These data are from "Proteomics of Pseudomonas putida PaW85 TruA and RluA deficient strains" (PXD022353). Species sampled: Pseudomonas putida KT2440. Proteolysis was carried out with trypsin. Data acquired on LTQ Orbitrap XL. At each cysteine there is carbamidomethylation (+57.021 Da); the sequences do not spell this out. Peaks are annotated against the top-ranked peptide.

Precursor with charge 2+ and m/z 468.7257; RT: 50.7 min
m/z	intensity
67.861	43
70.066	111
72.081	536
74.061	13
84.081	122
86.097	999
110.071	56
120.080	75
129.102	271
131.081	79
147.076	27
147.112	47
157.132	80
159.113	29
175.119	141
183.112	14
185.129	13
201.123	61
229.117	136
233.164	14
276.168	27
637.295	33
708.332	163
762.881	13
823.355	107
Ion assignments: {"y1 +R": 175.119, "y2 +T": 276.168, "y5 +TME": 637.295, "y6 +A": 708.332, "y7 +D": 823.355, "b2 +ID": 229.117, "a2": 201.123, "immonium T": 74.061, "immonium L/I": 86.097}
Call: IDATMETR
Posterior probability: 99%
Elemental formula: C37H65N11O15S
Theoretical neutral mass: 935.4382 Da
Precursor error: -1.5 ppm
Share of listed intensity explained: 52%
Backbone bonds with an ion: 5 of 7
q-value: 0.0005
Protein's organism: Pseudomonas putida
Neutral mass: 935.437 Da
Residues the ladder does not order: T4-E6